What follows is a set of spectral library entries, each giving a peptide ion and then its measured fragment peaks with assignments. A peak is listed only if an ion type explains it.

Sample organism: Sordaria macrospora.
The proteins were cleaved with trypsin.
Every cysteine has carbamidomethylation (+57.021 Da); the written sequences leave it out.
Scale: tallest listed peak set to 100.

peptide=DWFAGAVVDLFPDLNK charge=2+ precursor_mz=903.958
129.102 13 y1-H2O
159.091 12 W immonium
229.118 10 int(DL)
261.154 12 y2
274.119 42 a2
284.103 13 b2-H2O
302.113 79 b2
440.216 10 int(PDLN)
449.180 11 b3
586.318 100 y5
648.279 10 b6
961.498 11 y8
1060.565 32 y9
1287.682 22 y12
1288.685 28 y12 isotope
Estimated confidence: 99%

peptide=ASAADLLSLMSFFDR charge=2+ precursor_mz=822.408
120.081 2 F immonium
141.066 2 b2-H2O
159.076 3 b2
175.119 13 y1
201.123 2 int(LS)
212.103 15 b3-H2O
230.114 9 b3
258.109 8 int(AAD)
300.158 3 int(ADL)
301.149 3 b4
345.139 4 int(SAAD)
398.168 8 b5-H2O
416.177 9 b5
420.190 3 y3-NH3
437.214 4 y3
458.223 3 y7^2+
511.246 4 b6-H2O
529.264 4 b6
584.279 4 y4
624.338 3 b7-H2O
671.314 22 y5
802.352 33 y6
915.435 25 y7
1002.469 100 y8
1115.557 66 y9
1228.638 24 y10
1343.653 21 y11
1414.713 4 y12
Estimated confidence: 99%

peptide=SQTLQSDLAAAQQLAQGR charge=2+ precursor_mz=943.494
175.119 15 y1
187.145 5 int(TL-CO)
199.071 6 b2-NH3
201.123 4 int(DL-CO)
215.139 22 int(TL)
216.098 61 b2
229.119 3 int(DL)
232.140 27 y2
271.139 4 int(AAQ)
299.134 42 b3-H2O
317.145 45 b3
331.126 4 int(QSD)
343.199 4 int(QTL)
360.198 19 y3
412.218 27 b4-H2O
430.229 9 b4
431.234 52 y4
444.208 5 int(LQSD)
540.277 5 b5-H2O
544.319 19 y5
558.285 6 b5
672.377 24 y6
783.401 7 y7-NH3
800.437 40 y7
871.473 70 y8
927.444 6 b9-NH3
997.491 6 b10-H2O
998.479 6 b10-NH3
1013.548 89 y10
1241.646 26 y12
1328.688 100 y13
1439.718 20 y14-NH3
1440.711 23 y14-NH3 isotope
Estimated confidence: 99%

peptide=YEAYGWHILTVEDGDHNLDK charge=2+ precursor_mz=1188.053
265.118 9 a2
293.113 23 b2
364.149 28 b3
480.217 9 int(DHNL)
489.266 29 y4
626.325 79 y5
781.345 7 y7-NH3
798.373 70 y7
879.371 36 a7
907.373 97 b7
913.396 22 y8
1000.933 8 b17^2+
1020.457 85 b8
1024.426 14 y9-H2O
1124.491 10 y10-NH3
1133.543 48 b9
1141.512 35 y10
1179.549 46 parent-NH3^2+
1216.581 14 b10-H2O
1224.540 16 y11-H2O
1234.597 9 b10
1235.590 10 b10 isotope
1242.559 69 y11
1315.649 19 b11-H2O
1333.640 7 b11
1337.645 10 y12-H2O
1355.641 100 y12
1450.709 12 y13-H2O
1468.720 52 y13
1577.721 29 b13
1588.774 11 y14-NH3
1605.784 50 y14
1749.766 14 b15
1848.870 17 y16
1886.832 9 b16
2210.998 21 b19-H2O
Estimated confidence: 99%

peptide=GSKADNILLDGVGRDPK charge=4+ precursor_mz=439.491
129.103 32 y1-H2O
130.087 13 y1-NH3
147.113 23 y1
157.098 3 int(GV)
199.180 13 int(IL-CO)
201.124 4 int(LD-CO)
226.155 16 y2-H2O
227.175 3 int(IL)
229.119 4 int(LD)
244.165 100 y2
326.182 3 b4-H2O
344.192 3 b4
422.221 2 y8^2+
441.211 3 b5-H2O
459.218 5 b5
556.236 9 b6-NH3
572.313 7 y5
573.262 42 b6
658.356 16 a7
668.332 6 b7-H2O
669.321 7 b7-NH3
686.348 28 b7
728.406 15 y7
799.427 4 b8
843.435 19 y8
956.510 10 y9
1069.603 7 y10
Estimated confidence: 99%